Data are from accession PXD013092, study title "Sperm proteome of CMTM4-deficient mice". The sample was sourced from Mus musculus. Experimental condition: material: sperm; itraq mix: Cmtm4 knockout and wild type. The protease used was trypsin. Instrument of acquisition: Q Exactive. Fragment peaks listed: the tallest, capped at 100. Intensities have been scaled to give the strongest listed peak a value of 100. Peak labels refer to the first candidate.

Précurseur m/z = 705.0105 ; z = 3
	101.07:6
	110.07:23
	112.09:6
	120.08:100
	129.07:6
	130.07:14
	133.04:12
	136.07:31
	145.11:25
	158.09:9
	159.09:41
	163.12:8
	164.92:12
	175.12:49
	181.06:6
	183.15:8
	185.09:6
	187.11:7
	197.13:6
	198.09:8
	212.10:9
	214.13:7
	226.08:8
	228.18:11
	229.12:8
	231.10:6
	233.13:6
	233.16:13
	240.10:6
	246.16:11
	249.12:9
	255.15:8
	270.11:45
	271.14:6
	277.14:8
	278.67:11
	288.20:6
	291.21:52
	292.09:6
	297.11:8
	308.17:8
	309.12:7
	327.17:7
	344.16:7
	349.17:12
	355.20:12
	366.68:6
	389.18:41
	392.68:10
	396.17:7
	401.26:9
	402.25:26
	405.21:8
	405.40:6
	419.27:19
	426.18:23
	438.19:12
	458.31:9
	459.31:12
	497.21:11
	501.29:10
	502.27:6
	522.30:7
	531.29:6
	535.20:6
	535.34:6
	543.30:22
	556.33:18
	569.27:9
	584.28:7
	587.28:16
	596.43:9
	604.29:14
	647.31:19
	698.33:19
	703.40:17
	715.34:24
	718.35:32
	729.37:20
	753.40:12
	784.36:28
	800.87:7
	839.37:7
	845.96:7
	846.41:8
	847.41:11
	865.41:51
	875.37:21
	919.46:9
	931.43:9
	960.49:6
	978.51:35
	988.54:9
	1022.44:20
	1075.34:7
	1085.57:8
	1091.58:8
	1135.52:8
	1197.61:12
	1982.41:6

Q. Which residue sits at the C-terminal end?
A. R = arginine.

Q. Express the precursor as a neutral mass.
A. The expression (m/z − 1.00728) × 3 evaluates to 2112.010 Da.

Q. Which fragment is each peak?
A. 101.07 [imm. Q]; 112.09 [imm. R-NH3]; 120.08 [imm. F]; 133.04 [imm. C(cam)]; 145.11 [intact tag]; 158.09 [y(1)-NH3]; 175.12 [y(1)]; 246.16 [a(1)]; 327.17 [internal PTQ]; 344.16 [internal NQT]; 389.18 [b(2)]; 405.21 [y(3)]; 569.27 [b(4)-H2O]; 587.28 [b(4)]; 647.31 [y(5)]; 715.34 [b(5)]; 718.35 [y(6)]; 847.41 [y(7)-H2O]; 865.41 [y(7)]; 875.37 [b(6)]; 960.49 [y(8)-H2O]; 978.51 [y(8)]; 1022.44 [b(7)]; 1091.58 [y(9)]; 1135.52 [b(8)]

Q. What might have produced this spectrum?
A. [iTRAQ4plex]-EDPTQC[Carbamidomethyl]FLLFANQTER (99%)

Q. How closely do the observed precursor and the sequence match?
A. The deviation from the calculated m/z of 705.0095 is +1.4 ppm.